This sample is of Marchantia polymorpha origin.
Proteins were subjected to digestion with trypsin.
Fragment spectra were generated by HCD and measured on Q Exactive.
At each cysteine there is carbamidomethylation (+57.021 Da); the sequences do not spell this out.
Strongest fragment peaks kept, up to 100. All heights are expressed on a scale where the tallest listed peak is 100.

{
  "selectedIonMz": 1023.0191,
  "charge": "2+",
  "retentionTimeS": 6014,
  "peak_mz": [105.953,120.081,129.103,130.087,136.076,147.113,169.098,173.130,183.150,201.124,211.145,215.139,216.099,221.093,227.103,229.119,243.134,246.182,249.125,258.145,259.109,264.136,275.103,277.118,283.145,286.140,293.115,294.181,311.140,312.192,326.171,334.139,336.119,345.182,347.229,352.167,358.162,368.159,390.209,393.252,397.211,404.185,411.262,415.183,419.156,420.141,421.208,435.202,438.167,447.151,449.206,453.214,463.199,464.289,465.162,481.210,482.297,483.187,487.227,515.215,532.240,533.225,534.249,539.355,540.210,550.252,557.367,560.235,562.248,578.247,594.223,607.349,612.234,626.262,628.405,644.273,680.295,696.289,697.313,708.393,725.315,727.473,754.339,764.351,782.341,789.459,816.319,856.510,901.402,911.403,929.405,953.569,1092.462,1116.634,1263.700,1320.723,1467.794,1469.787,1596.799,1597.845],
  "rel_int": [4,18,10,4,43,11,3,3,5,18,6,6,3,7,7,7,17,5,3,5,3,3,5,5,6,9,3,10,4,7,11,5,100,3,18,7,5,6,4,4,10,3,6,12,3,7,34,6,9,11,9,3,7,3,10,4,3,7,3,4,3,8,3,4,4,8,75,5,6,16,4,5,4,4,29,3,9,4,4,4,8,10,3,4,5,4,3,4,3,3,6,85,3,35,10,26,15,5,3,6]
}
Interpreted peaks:
120.081 F immonium
129.103 y1-18
130.087 y1-17
136.076 Y immonium
147.113 y1
169.098 AP internal
173.130 TV-28 internal
183.150 PI-28 internal
201.124 TV internal
211.145 PI internal
215.139 IT internal
221.093 b2
227.103 PE internal
229.119 DI internal
243.134 IE internal
246.182 y2
249.125 EF-28 internal
259.109 EF-18 internal
277.118 EF internal
283.145 FY-28 internal
286.140 GDI internal
294.181 PIT-18 internal
311.140 FY internal
312.192 PIT internal
326.171 PEV internal
334.139 EFG internal
336.119 b3
347.229 y3
352.167 FGF internal
358.162 DIE internal
368.159 GFY internal
397.211 PEVA internal
411.262 PITV internal
415.183 GDIE internal
421.208 a4
449.206 b4
481.210 EFGF internal
539.355 y5-18
550.252 a5
557.367 y5
560.235 b5-18
578.247 b5
607.349 PEVAPI internal
628.405 y6
725.315 b6
727.473 y7
754.339 a7
782.341 b7
856.510 y8
911.403 b8-18
929.405 b8
953.569 y9
1092.462 b9
1116.634 y10
1263.700 y11
1320.723 y12
1467.794 y13
Top hit: YGDIEFGFYPEVAPITVK
Certainty: almost certain, 99%
Next best: none
Theoretical neutral mass: 2044.0193 Da; Error: +2.1 ppm; Matched intensity: 80%; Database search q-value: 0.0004